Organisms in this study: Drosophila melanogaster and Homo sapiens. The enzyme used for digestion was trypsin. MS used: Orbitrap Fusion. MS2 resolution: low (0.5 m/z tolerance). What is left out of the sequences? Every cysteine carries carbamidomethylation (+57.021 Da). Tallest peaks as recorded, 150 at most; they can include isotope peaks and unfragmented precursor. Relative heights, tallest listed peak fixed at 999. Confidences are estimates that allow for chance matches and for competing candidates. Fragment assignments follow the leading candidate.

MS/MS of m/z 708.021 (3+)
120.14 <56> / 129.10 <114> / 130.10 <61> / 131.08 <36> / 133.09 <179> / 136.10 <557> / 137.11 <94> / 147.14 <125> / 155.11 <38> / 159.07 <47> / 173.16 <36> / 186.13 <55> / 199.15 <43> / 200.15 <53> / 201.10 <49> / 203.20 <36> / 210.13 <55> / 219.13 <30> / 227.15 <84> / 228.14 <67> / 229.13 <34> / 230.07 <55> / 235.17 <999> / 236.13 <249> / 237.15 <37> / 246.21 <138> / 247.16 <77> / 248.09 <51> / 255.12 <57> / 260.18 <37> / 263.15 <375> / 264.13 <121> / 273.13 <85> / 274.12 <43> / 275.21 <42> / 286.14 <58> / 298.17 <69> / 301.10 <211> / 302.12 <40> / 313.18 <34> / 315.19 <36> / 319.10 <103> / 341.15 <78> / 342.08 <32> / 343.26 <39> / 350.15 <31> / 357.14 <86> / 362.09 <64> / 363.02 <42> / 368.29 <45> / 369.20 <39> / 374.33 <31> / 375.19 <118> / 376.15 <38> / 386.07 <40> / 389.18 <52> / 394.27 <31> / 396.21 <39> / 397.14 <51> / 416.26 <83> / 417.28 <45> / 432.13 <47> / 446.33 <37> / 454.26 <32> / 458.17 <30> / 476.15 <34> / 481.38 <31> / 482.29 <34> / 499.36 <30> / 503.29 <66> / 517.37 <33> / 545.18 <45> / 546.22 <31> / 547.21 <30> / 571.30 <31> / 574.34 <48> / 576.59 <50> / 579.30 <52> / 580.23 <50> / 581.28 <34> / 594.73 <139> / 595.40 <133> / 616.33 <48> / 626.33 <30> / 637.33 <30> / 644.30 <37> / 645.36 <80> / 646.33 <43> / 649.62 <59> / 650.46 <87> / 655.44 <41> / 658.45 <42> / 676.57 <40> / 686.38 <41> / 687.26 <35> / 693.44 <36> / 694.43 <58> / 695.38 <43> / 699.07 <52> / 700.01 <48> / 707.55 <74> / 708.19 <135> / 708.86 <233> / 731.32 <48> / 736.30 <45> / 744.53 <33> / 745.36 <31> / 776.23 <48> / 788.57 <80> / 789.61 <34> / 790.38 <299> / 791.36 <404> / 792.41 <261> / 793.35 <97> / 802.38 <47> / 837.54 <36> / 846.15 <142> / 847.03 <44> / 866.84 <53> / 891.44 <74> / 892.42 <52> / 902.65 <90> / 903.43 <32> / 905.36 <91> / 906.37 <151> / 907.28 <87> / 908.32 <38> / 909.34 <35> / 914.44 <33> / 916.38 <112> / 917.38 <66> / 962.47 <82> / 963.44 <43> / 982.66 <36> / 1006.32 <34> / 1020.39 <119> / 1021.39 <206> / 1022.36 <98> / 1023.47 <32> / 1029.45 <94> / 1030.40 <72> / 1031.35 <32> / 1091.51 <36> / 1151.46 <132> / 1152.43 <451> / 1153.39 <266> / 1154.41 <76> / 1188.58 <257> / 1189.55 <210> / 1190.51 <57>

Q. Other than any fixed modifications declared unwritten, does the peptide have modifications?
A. No modifications to list.

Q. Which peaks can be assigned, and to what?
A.
mz,ion
147.14,y1
374.33,y3
503.29,y4
574.34,y5
645.36,y6
891.44,y8
962.47,y9
1091.51,y10
1188.58,y11
594.73,y11++
788.57,y15++
846.15,y16++
902.65,y17++
159.07,b2
319.10,b3
432.13,b4
129.10,y1-H2O
357.14,y3-NH3
301.10,b3-H2O
916.38,b9-H2O
906.37,a9
120.14,imm F
646.33,y6 13C
892.42,y8 13C
963.44,y9 13C
1189.55,y11 13C

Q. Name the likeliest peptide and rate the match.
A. ASCIDSTAQPEAVFAAEVKK
Match probability: 99%

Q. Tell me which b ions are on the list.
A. b2, b3 and b4.

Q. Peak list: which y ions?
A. y1, y3, y4, y5, y6, y8, y9, y10, y11, y15, y16 and y17.

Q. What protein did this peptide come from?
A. rRNA 2'-O-methyltransferase fibrillarin (Fib, Q9W1V3, Drosophila melanogaster), residues 291 to 310.